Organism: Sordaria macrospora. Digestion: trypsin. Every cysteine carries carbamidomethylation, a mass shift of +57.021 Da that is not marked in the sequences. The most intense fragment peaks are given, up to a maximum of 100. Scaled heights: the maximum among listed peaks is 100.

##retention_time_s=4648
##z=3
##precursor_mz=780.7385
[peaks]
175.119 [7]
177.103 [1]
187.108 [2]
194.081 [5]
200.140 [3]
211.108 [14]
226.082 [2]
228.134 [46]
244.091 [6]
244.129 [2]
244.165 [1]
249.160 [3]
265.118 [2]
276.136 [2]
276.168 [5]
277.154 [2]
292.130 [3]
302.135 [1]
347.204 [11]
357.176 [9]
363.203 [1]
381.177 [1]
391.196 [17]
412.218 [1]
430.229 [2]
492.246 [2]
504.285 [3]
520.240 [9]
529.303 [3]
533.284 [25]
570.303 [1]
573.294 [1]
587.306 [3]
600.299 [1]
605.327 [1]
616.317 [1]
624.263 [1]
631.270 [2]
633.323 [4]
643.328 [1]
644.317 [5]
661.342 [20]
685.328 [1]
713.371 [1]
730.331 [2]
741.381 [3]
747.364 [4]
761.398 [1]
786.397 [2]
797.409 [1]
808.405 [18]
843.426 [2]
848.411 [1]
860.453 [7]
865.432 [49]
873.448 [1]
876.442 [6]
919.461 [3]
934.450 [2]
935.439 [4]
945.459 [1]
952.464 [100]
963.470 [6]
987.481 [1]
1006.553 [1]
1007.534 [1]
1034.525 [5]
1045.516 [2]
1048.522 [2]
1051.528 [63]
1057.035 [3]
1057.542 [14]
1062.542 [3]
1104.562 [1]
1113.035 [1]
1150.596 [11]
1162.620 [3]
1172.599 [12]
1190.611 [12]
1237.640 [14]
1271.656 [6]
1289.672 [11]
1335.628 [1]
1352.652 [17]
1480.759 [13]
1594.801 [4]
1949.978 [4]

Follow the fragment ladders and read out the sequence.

The precursor ion (m/z 780.7385, charge 3+) has a neutral mass of 2339.194 Da.

Reading from the C-terminal end, the y series starts at water plus a proton (19.018):
y1 175.119: +156.101 = R
y2 276.168: +101.049 = T
y3 347.204: +71.036 = A
y4 533.284: +186.080 = W
y5 661.342: +128.058 = Q
y6 808.405: +147.063 = F
y7 865.432: +57.027 = G
y8 952.464: +87.032 = S
y9 1051.528: +99.064 = V
y10 1150.596: +99.068 = V
y11 1237.640: +87.044 = S
y12 1352.652: +115.012 = D
y13 1480.759: +128.107 = K
Remainder from the last y ion to MH+: 859.44 = an unassigned stretch

Beginning at a proton (1.007), read the b ions from the N-terminus:
b2 228.134: +227.127 = possibly A + R, or L/I + N, or Q + V (order not shown)
b3 391.196: +163.062 = Y
b4 504.285: +113.089 = L/I
b6 747.364: +243.079 = possibly D + Q, or E + N (order not shown)
b7 860.453: +113.089 = L/I
b 1190.611: +330.158 = an unassigned stretch
b 1289.672: +99.061 = V

Sequence with mass gaps: [gap 227.127]YL[gap 243.079]LKDSVVSGFQWATR. Leu and Ile weigh the same, so both are written L.

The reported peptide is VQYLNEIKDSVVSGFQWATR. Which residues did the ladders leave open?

227.127: VQ, 227.127 by calculation
243.079: NE, 243.086 by calculation
Calculated mass 2339.191 Da; observed 2339.194 Da.

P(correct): 99%
Marked peaks:
952.464 → y8
1051.528 → y9
865.432 → y7
228.134 → b2
533.284 → y4
661.342 → y5
808.405 → y6
391.196 → b3
1352.652 → y12
1237.640 → y11
211.108 → b2-NH3
1480.759 → y13
1172.599 → b10-H2O
1190.611 → b10
1289.672 → b11
1150.596 → y10
347.204 → y3
520.240 → int. YLNE
357.176 → int. LNE
860.453 → b7
175.119 → y1
1271.656 → b11-H2O
244.091 → int. NE
1034.525 → y9-NH3
276.168 → y2
644.317 → y5-NH3
1949.978 → y17
935.439 → y8-NH3
747.364 → b6
200.140 → a2
1057.035 → y18 2+
292.130 → int. QY
504.285 → b4
249.160 → int. YL-CO
430.229 → int. KDSV
1048.522 → y18-NH3 2+
187.108 → int. SV
730.331 → b6-NH3
276.136 → int. FQ
277.154 → int. YL
244.129 → int. KD
843.426 → b7-NH3
934.450 → y8-H2O
226.082 → int. NE-H2O
848.411 → y7-NH3
1335.628 → y12-NH3
643.328 → y5-H2O
797.409 → y14 2+
363.203 → a3
302.135 → int. DSV